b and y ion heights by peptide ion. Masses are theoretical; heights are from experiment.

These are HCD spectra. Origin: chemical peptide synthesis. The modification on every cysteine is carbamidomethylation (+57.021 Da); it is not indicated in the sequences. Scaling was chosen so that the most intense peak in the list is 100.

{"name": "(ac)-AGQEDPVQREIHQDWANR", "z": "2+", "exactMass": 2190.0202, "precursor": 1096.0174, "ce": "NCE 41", "data": [[1645.756, 2, "b14"], [1402.671, 2, "b12"], [1265.612, 4, "b11"], [1168.549, 7, "y9"], [1152.528, 4, "b10"], [1039.507, 10, "y8"], [1023.485, 3, "b9"], [926.423, 15, "y7"], [824.919, 46, "y13^2"], [823.382, 2, "b14^2"], [789.364, 10, "y6"], [726.858, 2, "y11^2"], [701.839, 1, "b12^2"], [662.829, 3, "y10^2"], [661.305, 9, "y5"], [640.257, 2, "b6"], [546.278, 100, "y4"], [543.205, 3, "b5"], [428.178, 4, "b4"], [360.199, 9, "y3"], [299.135, 9, "b3"], [289.162, 6, "y2"], [175.119, 30, "y1"], [171.076, 6, "b2"]]}

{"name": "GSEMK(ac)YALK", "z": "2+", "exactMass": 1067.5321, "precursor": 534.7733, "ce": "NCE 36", "data": [[924.486, 31, "y7"], [795.443, 91, "y6"], [664.403, 100, "y5"], [494.297, 99, "y4"], [405.144, 2, "b4"], [398.225, 10, "y6^2"], [332.705, 6, "y5^2"], [331.234, 60, "y3"], [274.103, 17, "b3"], [260.197, 49, "y2"], [147.113, 65, "y1"], [145.061, 34, "b2"]]}

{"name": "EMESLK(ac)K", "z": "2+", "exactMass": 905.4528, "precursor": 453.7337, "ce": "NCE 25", "data": [[777.417, 5, "y6"], [646.377, 84, "y5"], [517.334, 100, "y4"], [430.302, 32, "y3"], [390.133, 1, "b3"], [389.212, 7, "y6^2"], [323.692, 5, "y5^2"], [317.218, 46, "y2"], [261.090, 9, "b2"], [259.171, 1, "y4^2"], [147.113, 23, "y1"]]}

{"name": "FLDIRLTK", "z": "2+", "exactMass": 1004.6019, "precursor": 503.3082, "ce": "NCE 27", "data": [[859.504, 17, "b7"], [858.541, 17, "y7"], [758.456, 4, "b6"], [745.457, 100, "y6"], [645.372, 3, "b5"], [630.430, 26, "y5"], [517.346, 7, "y4"], [429.774, 19, "y7^2"], [376.187, 14, "b3"], [373.232, 6, "y6^2"], [361.245, 1, "y3"], [315.719, 5, "y5^2"], [261.160, 22, "b2"], [248.160, 4, "y2"], [147.113, 9, "y1"]]}